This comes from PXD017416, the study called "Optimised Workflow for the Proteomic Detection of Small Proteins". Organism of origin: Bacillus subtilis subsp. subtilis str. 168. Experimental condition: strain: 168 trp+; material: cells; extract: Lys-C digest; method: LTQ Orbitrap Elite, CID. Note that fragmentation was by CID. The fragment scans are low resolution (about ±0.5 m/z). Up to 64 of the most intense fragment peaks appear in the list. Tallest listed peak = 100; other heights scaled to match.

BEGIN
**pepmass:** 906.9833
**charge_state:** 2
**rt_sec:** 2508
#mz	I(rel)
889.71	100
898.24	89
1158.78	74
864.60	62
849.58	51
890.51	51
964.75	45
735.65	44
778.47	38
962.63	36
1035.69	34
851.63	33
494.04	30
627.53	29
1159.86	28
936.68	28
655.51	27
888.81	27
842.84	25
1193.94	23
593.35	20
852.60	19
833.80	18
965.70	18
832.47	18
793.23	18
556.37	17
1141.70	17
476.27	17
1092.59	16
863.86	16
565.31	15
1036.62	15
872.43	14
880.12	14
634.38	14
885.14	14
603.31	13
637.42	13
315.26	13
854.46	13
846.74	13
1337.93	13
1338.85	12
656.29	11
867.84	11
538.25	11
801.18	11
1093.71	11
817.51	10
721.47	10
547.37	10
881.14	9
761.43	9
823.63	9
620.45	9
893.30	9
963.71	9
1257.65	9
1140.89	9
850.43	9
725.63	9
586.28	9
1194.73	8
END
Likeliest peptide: EVNGRVPVIAGTGSNNTK - 99%
Elemental formula: C75H129N25O27
Calculated monoisotopic mass: 1811.9490 Da
Precursor error: +1.7 ppm
Explained intensity: 55%
From protein: 4-hydroxy-tetrahydrodipicolinate synthase (dapA, Q04796)
Taxon: Bacillus subtilis
What each peak is: 315.26 a3 | 476.27 y4 | 556.37 b5 | 620.45 y6 | 627.53 a6 | 637.42 b6-H2O | 655.51 b6 | 721.47 y7 | 778.47 y8 | 793.23 y16^2 | 823.63 a8 | 832.47 y9-NH3 | 842.84 y17^2 | 849.58 y9 | 850.43 y9+i | 851.63 b8 | 852.60 b8+i | 898.24 precursor-H2O^2 | 936.68 a9 | 962.63 y10 | 963.71 y10+i | 964.75 b9 | 965.70 b9+i | 1035.69 b10 | 1036.62 b10+i | 1141.70 y12-NH3 | 1158.78 y12 | 1159.86 y12+i | 1193.94 b12 | 1337.93 b14 | 1338.85 b14+i